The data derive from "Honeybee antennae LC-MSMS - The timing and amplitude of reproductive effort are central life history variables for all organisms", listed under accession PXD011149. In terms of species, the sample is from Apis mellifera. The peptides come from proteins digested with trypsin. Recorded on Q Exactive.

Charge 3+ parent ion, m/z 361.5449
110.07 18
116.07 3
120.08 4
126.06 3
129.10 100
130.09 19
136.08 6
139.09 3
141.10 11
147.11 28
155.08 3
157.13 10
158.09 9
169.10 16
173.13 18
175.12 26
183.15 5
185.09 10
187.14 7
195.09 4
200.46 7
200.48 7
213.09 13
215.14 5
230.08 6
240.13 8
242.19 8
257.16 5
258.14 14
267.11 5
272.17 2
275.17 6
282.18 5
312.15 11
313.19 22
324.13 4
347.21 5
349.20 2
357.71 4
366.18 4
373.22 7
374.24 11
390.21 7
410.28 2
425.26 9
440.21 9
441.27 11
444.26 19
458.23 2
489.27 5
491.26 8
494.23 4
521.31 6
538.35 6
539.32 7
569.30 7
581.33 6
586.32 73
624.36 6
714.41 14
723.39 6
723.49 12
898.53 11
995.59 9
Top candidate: SPALKPDVQK (prob. 99%)
Modifications: none | Chemical formula: C48H83N13O15 | Calculated monoisotopic mass: 1081.6132 Da | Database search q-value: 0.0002 | Protein's organism: Apis mellifera | Measured neutral mass: 1081.613 Da | Stretches of unproven order: A3-L4
Assigned peaks: 129.10 [y1-H2O], 130.09 [y1-NH3], 147.11 [y1], 185.09 [b2], 257.16 [y2-H2O], 258.14 [y2-NH3], 275.17 [y2], 282.18 [internal PAL], 349.20 [y6-NH3++], 357.71 [y6++], 374.24 [y3], 410.28 [internal PALK], 489.27 [y4], 569.30 [y5-NH3], 586.32 [y5], 714.41 [y6], 898.53 [y8], 995.59 [y9]